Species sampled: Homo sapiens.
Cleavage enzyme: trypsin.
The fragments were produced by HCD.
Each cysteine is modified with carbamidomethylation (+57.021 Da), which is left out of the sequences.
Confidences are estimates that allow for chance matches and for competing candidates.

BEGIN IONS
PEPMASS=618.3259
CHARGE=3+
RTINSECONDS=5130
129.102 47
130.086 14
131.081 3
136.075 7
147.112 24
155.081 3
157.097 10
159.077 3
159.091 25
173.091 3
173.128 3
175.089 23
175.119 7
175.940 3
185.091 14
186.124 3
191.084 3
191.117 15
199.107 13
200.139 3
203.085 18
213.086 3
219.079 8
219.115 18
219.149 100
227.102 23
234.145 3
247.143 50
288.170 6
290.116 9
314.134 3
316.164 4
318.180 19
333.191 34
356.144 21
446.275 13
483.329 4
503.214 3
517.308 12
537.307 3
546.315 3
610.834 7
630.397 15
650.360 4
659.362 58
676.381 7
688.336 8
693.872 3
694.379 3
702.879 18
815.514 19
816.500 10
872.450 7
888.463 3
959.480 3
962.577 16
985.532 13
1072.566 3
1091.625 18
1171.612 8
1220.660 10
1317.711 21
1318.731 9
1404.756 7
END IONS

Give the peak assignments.
- 147.112: y1+ +K
- 333.191: y2+ +W
- 446.275: y3+ +L
- 517.308: y4+ +A
- 630.397: y5+ +L
- 815.514: y7+ +GK
- 962.577: y8+ +F
- 1091.625: y9+ +E
- 546.315: y9++
- 1220.660: y10+ +E
- 610.834: y10++
- 1317.711: y11+ +P
- 659.362: y11++
- 1404.756: y12+ +S
- 702.879: y12++
- 247.143: b2+ +VF
- 318.180: b3+ +A
- 129.102: y1-H2O+
- 130.086: y1-NH3+
- 316.164: y2-NH3+
- 537.307: y9-H2O++
- 650.360: y11-H2O++
- 693.872: y12-H2O++
- 219.149: a2+
- 157.097: internal SP-CO
- 175.089: internal AM-CO
- 185.091: internal SP
- 186.124: internal GK
- 191.084: internal MS-CO
- 199.107: internal PE-CO
- 203.085: internal AM
- 219.079: internal MS
- 227.102: internal PE
- 290.116: internal AMS
- 314.134: internal SPE
- 356.144: internal PEE
- 503.214: internal PEEF
- 159.091: Imm-W
- 694.379: y12-H2O++ isotope

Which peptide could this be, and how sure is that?
VFAMSPEEFGKLALWK (confidence 99%)

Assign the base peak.
Ion: a2+. m/z: 219.149. Corresponds to the first 2 residues (VF), charge 1+, minus CO.